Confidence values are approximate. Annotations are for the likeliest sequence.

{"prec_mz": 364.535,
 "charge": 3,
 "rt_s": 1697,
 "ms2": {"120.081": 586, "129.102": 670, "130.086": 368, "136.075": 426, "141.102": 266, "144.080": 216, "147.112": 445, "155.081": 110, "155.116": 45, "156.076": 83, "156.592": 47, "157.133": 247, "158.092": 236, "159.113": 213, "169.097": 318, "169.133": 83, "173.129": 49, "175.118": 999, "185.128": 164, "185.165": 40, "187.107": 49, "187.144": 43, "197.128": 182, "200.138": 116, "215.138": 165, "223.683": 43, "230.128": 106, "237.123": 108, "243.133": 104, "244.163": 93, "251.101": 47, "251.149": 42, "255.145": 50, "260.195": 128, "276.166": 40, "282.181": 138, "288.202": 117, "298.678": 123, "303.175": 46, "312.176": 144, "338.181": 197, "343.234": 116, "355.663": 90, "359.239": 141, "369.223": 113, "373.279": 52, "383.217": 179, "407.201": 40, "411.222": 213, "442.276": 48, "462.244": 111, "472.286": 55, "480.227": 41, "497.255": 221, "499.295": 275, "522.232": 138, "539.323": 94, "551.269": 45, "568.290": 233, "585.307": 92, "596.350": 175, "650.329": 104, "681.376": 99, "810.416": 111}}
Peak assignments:
175.118 → y1 +R
312.176 → y2 +H
156.592 → y2++
383.217 → y3 +A
497.255 → y4 +N
568.290 → y5 +A
681.376 → y6 +I
810.416 → y7 +E
169.097 → b2 +PA
282.181 → b3 +L
411.222 → b4 +E
158.092 → y1-NH3
480.227 → y4-NH3
551.269 → y5-NH3
141.102 → a2
Likeliest peptide: PALEIANAHR, almost certain, 99%
PTMs: none
Calculated monoisotopic mass: 1090.5883 Da
Share of listed intensity explained: 31%
Bonds covered: 8 of 9
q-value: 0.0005
Observed mass: 1090.583 Da
Peptide ends: one end was not made by the enzyme
Residues whose order the peaks leave open: P1-A2

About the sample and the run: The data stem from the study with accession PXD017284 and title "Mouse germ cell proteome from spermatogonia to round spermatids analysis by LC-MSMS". Species sampled: Mus musculus. Experimental condition: material: male germ cells; fraction: fraction 3. The peptides come from proteins digested with trypsin. Setup: Q Exactive HF, HCD.